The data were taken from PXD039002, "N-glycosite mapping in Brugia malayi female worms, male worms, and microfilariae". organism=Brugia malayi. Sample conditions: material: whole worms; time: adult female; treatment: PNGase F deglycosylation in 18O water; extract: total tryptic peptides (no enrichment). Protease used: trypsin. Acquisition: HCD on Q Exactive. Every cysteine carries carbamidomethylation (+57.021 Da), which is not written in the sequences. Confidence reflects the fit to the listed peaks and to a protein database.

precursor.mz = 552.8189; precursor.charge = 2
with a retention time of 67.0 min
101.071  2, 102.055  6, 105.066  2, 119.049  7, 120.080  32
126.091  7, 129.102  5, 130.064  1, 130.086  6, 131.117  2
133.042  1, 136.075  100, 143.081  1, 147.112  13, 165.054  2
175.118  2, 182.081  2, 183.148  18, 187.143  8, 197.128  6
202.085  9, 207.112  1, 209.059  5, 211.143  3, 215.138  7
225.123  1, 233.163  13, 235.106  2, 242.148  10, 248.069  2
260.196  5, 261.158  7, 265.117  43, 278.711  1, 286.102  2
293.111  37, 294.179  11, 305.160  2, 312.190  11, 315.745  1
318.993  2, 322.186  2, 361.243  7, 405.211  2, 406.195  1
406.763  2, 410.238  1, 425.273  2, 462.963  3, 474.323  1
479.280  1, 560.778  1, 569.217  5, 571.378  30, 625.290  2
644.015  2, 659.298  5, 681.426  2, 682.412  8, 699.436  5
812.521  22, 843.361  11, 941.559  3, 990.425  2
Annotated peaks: 101.071 is immonium Q; 102.055 is immonium E; 129.102 is y1-H2O; 130.086 is y1-NH3; 136.075 is immonium Y; 147.112 is y1; 183.148 is PI-CO internal; 187.143 is IT-CO internal; 197.128 is IT-H2O internal; 211.143 is PI internal; 215.138 is IT internal; 242.148 is LQ internal; 260.196 is y2; 265.117 is a2; 293.111 is b2; 294.179 is PIT-H2O internal; 312.190 is PIT internal; 361.243 is y3; 406.195 is b3; 406.763 is y7++; 425.273 is PITI internal; 474.323 is y4; 571.378 is y5; 681.426 is y6-H2O; 682.412 is y6-NH3; 699.436 is y6; 812.521 is y7; 941.559 is y8
Likeliest peptide: YELQPITIK
Certainty: almost certain, 99%
PTMs: none | Molecular formula: C52H85N11O15 | Mass error: +0.5 ppm | Species: Brugia malayi | Measured neutral mass: 1103.623 Da | Order taken from the database: none